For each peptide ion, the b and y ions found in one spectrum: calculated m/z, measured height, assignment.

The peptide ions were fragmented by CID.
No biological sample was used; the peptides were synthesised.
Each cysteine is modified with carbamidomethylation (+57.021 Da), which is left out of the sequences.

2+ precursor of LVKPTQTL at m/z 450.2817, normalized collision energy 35
(132.102, 20) <y1>
(213.160, 320) <b2>
(233.150, 170) <y2>
(334.211, 20) <b6++>
(341.255, 120) <b3>
(344.205, 20) <y6++>
(361.208, 40) <y3>
(384.734, 290) <b7++>
(393.740, 40) <y7++>
(438.307, 60) <b4>
(539.355, 60) <b5>
(559.309, 579) <y5>
(667.414, 270) <b6>
(687.404, 999) <y6>
(768.461, 170) <b7>
(786.472, 50) <y7>

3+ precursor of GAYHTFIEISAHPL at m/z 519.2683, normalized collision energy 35
(215.098, 20) <b4++>
(229.155, 130) <y2>
(262.645, 60) <y5++>
(319.187, 400) <y6++>
(339.156, 30) <b6++>
(366.214, 130) <y3>
(383.708, 150) <y7++>
(395.698, 350) <b7++>
(429.188, 30) <b4>
(437.251, 679) <y4>
(440.250, 130) <y8++>
(460.219, 999) <b8++>
(513.785, 30) <y9++>
(524.283, 280) <y5>
(530.236, 20) <b5>
(560.277, 659) <b10++>
(595.796, 20) <b11++>
(632.838, 10) <y11++>
(637.367, 709) <y6>
(664.325, 270) <b12++>
(677.304, 180) <b6>
(712.852, 190) <b13++>
(714.370, 120) <y12++>
(766.409, 400) <y7>
(790.388, 340) <b7>
(879.493, 20) <y8>
(919.431, 649) <b8>
(1032.515, 10) <b9>

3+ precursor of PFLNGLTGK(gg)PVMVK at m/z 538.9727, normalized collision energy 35
(245.128, 150) <b2>
(246.181, 80) <y2>
(287.175, 90) <y5++>
(358.213, 90) <b3>
(377.222, 70) <y3>
(408.244, 120) <y6++>
(436.755, 270) <y7++>
(472.255, 230) <b4>
(476.290, 50) <y4>
(487.279, 420) <y8++>
(521.788, 180) <b9++>
(529.277, 170) <b5>
(543.821, 20) <y9++>
(570.314, 20) <b10++>
(572.331, 60) <y10++>
(573.343, 999) <y5>
(619.848, 40) <b11++>
(629.353, 120) <y11++>
(642.361, 210) <b6>
(685.368, 70) <b12++>
(685.895, 410) <y12++>
(734.903, 80) <b13++>
(743.409, 120) <b7>
(759.429, 220) <y13++>
(800.430, 160) <b8>
(815.481, 50) <y6>
(872.502, 160) <y7>
(973.550, 80) <y8>
(1042.568, 40) <b9>

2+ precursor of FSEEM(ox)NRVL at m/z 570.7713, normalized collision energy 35
(231.170, 90) <y2>
(235.108, 80) <b2>
(324.679, 20) <y5++>
(364.150, 30) <b3>
(387.271, 90) <y3>
(389.200, 20) <y6++>
(453.721, 100) <y7++>
(455.690, 290) <b7++>
(493.193, 90) <b4>
(497.237, 579) <y8++>
(501.314, 180) <y4>
(505.224, 999) <b8++>
(640.228, 60) <b5>
(648.350, 200) <y5>
(754.271, 20) <b6>
(777.392, 220) <y6>
(906.435, 240) <y7>
(910.372, 190) <b7>
(993.467, 70) <y8>
(1009.441, 40) <b8>

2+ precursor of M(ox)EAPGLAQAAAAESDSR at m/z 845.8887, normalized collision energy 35
(262.151, 58) <y2>
(277.085, 77) <b2>
(348.122, 211) <b3>
(377.178, 38) <y3>
(464.210, 135) <y4>
(503.233, 19) <y10++>
(538.752, 38) <y11++>
(593.253, 192) <y5>
(595.294, 38) <y12++>
(615.281, 135) <b6>
(623.805, 38) <y13++>
(664.290, 327) <y6>
(672.331, 864) <y14++>
(686.318, 192) <b7>
(707.850, 480) <y15++>
(735.327, 288) <y7>
(772.371, 77) <y16++>
(806.364, 288) <y8>
(814.376, 365) <b8>
(877.401, 192) <y9>
(885.413, 154) <b9>
(956.451, 173) <b10>
(1005.460, 250) <y10>
(1027.488, 192) <b11>
(1076.497, 346) <y11>
(1098.525, 115) <b12>
(1189.581, 77) <y12>
(1227.567, 115) <b13>
(1246.602, 38) <y13>
(1343.655, 999) <y14>
(1414.692, 58) <y15>
(1429.626, 96) <b15>
(1516.658, 38) <b16>
(1543.735, 19) <y16>

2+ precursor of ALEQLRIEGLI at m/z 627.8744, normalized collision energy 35
(245.186, 20) <y2>
(302.207, 40) <y3>
(314.171, 10) <b3>
(431.250, 40) <y4>
(442.230, 20) <b4>
(477.274, 10) <b8++>
(505.785, 210) <b9++>
(535.814, 50) <y9++>
(544.334, 50) <y5>
(555.314, 40) <b5>
(562.327, 999) <b10++>
(592.356, 20) <y10++>
(700.435, 70) <y6>
(711.415, 60) <b6>
(813.519, 30) <y7>
(824.499, 90) <b7>
(941.578, 30) <y8>
(953.541, 210) <b8>
(1010.563, 120) <b9>
(1070.620, 20) <y9>
(1123.647, 80) <b10>

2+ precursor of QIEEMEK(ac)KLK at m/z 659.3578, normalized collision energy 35
(242.150, 110) <b2>
(260.197, 230) <y2>
(344.224, 20) <y5++>
(371.193, 50) <b3>
(388.292, 210) <y3>
(409.744, 30) <y6++>
(465.715, 40) <b7++>
(474.265, 120) <y7++>
(500.235, 70) <b4>
(529.763, 100) <b8++>
(538.786, 140) <y8++>
(558.397, 380) <y4>
(586.305, 70) <b9++>
(595.328, 999) <y9++>
(631.276, 579) <b5>
(687.440, 290) <y5>
(760.318, 110) <b6>
(818.480, 190) <y6>
(930.424, 80) <b7>
(947.523, 180) <y7>
(1058.519, 70) <b8>
(1076.566, 260) <y8>
(1171.603, 240) <b9>
(1189.650, 110) <y9>